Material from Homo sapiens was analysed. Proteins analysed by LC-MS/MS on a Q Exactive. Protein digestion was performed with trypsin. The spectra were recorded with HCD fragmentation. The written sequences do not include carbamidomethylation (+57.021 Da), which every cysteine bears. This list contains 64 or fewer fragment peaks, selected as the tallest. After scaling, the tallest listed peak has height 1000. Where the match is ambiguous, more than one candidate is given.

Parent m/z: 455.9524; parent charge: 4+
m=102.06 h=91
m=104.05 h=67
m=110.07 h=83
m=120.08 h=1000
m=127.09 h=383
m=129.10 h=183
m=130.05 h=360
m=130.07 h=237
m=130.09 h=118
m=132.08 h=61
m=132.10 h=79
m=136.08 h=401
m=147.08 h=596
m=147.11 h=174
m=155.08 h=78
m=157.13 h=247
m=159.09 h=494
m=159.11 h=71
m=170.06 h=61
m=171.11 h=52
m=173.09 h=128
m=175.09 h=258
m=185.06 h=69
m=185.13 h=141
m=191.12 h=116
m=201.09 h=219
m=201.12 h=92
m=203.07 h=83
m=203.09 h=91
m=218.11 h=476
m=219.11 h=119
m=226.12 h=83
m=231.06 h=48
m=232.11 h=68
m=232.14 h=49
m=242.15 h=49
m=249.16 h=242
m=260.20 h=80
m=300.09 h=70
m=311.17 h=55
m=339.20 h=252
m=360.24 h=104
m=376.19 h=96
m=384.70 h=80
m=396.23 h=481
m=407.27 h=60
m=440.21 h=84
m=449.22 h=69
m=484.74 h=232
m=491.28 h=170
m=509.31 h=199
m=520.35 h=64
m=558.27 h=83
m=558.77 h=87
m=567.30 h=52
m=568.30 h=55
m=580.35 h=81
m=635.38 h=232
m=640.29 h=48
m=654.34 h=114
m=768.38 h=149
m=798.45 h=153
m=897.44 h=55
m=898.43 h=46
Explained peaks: 147.11: y1 +K; 360.24: y3 +GR; 491.28: y4 +M; 654.34: y5 +Y; 768.38: y6 +N; 384.70: y6 2+; 897.44: y7 +E; 449.22: y7 2+; 484.74: y8 2+ +A; 558.27: y9 2+ +F; 203.09: b2 +AM; 129.10: y1-H2O; 130.09: y1-NH3; 440.21: y7-H2O 2+; 175.09: a2; 102.06: immonium E; 104.05: immonium M; 120.08: immonium F; 136.08: immonium Y; 159.09: immonium W; 558.77: y9 2+ 13C
Peptide call: AMDSDWFAENYMGRK (secure, 99%)
Molecular formula: C79H113N21O25S2
Calculated monoisotopic mass: 1819.7658 Da
Mass error: +8.1 ppm
Share of listed intensity explained: 39%
Bonds covered: 9 of 14
Protein: Trifunctional enzyme subunit beta, mitochondrial (HADHB, P55084)
Residues: 392-406
Taxon: Homo sapiens
Observed mass: 1819.780 Da
Order not fixed by the main ion series: A1-M2, D3-W6, G13-R14